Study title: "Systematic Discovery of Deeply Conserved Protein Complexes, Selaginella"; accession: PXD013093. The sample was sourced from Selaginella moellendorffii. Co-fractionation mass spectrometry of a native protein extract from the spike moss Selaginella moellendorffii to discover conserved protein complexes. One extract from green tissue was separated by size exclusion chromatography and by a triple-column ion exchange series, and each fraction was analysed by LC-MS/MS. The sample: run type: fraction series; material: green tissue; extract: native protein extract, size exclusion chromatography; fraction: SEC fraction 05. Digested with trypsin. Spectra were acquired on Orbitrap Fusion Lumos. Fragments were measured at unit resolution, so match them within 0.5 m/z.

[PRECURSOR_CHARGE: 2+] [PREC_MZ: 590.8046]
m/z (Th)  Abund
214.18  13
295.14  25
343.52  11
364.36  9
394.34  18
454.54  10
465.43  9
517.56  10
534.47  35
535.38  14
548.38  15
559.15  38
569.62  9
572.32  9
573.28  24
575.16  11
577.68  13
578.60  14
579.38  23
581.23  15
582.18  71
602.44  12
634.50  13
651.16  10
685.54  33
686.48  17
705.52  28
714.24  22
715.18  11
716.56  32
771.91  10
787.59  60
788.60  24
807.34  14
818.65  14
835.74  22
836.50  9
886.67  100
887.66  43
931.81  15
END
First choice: FM(ox)VANGLDVAK (99%)
Mods: oxidation on M2
Chemical formula: C52H85N13O16S
Monoisotopic mass: 1179.5958 Da
Matched intensity: 48%
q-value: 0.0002
Order not fixed by the main ion series: G6-K11
Peak annotations: 886.67 = y9, 582.18 = parent-H2O++, 787.59 = y8, 887.66 = y9 13C, 716.56 = y7, 295.14 = b2, 788.60 = y8 13C, 579.38 = b5, 394.34 = b3, 602.44 = y6, 517.56 = y10++, 465.43 = b4